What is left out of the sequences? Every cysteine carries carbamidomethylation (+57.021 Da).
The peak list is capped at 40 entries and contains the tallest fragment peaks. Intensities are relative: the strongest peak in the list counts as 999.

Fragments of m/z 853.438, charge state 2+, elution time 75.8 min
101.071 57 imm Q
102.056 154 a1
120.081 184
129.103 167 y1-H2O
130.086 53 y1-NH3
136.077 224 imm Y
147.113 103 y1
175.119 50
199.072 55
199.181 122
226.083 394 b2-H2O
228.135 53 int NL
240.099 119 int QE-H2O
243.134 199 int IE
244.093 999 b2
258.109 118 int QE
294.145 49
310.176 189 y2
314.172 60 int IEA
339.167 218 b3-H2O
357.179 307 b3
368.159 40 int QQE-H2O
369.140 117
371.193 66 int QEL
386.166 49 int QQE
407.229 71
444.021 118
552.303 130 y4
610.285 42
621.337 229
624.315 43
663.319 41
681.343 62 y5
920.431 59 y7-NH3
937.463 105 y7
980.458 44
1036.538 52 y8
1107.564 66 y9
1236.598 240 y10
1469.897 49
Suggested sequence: ENLIEAVQQELEYK
Conf.: near certain
PTMs: none
Molecular formula: C75H120N18O27
Theoretical neutral mass: 1704.8570 Da
Explained intensity: 78%
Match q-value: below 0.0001

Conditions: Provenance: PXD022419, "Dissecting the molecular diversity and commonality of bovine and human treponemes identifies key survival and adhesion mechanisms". Cell pellets lysed in SDS/DTT with heating and sonication, FASP digestion with trypsin, desalted; nanoLC on a 50 cm C18 column with a 90 min gradient; Q Exactive data-dependent top-10 HCD. Sample conditions: material: cell pellet. The enzyme used for digestion was trypsin. Which instrument? Q Exactive.